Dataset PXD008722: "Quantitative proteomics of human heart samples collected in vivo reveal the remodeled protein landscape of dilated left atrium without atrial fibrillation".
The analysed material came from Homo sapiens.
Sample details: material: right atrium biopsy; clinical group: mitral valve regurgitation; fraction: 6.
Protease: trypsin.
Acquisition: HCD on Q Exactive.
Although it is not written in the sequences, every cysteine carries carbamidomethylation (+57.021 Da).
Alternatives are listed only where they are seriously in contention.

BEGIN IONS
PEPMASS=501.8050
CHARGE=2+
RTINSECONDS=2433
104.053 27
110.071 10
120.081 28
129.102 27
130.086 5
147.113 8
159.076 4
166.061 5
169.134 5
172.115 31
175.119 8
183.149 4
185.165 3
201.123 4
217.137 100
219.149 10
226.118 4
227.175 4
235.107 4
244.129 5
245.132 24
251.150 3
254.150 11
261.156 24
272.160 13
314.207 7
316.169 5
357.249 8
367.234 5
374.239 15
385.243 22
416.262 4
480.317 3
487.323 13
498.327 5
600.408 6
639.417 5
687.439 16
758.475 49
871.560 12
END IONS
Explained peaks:
y1	147.11
y2	261.16
y3	374.24
y4	487.32
y5	600.41
y6	687.44
y7	758.48
y8	871.56
b2	245.13
b3	316.17
y1-H2O	129.10
y1-NH3	130.09
y2-NH3	244.13
a2	217.14
int AS	159.08
int SI	201.12
int IL	227.18
int LAS-H2O	254.15
int LAS	272.16
int SIL	314.21
int LASI	385.24
M immonium	104.05
Sequence: MLASILINK
Confidence in the match: 0.99
Molecular formula: C45H83N11O12S | Theoretical neutral mass: 1001.5943 Da | Error: +1.1 ppm | Bond coverage: 8 of 8 | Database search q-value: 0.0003 | Precursor neutral mass: 1001.595 Da | Order taken from the database: none